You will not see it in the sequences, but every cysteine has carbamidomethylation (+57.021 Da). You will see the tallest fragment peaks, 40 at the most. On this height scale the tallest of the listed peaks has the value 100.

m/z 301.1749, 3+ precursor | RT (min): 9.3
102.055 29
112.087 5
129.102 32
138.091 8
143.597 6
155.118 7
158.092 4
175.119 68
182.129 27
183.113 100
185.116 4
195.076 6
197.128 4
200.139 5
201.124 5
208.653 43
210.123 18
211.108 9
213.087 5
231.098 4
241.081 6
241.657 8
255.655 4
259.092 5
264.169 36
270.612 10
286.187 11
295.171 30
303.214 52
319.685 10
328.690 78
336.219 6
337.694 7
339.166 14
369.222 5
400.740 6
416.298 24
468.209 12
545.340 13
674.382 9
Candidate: QVEELKR [99%]
Molecular formula: C38H68N12O13 | Calculated monoisotopic mass: 900.5029 Da | Measured neutral mass: 900.503 Da
Marked peaks:
175.119 → y1
303.214 → y2
416.298 → y3
208.653 → y3++
545.340 → y4
674.382 → y5
337.694 → y5++
158.092 → y1-NH3
286.187 → y2-NH3
143.597 → y2-NH3++
264.169 → y4-H2O++
328.690 → y5-H2O++
210.123 → b2-H2O
211.108 → b2-NH3
339.166 → b3-H2O
468.209 → b4-H2O
200.139 → a2
295.171 → prec-H2O+++
231.098 → int EE-CO
241.081 → int EE-H2O
259.092 → int EE
102.055 → immonium E
112.087 → immonium R-NH3

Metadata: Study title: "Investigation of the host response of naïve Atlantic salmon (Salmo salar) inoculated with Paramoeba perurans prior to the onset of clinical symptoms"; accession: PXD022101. The specimen is from Salmo salar. Protease: trypsin. The instrument was Q Exactive, and the fragmentation method was HCD.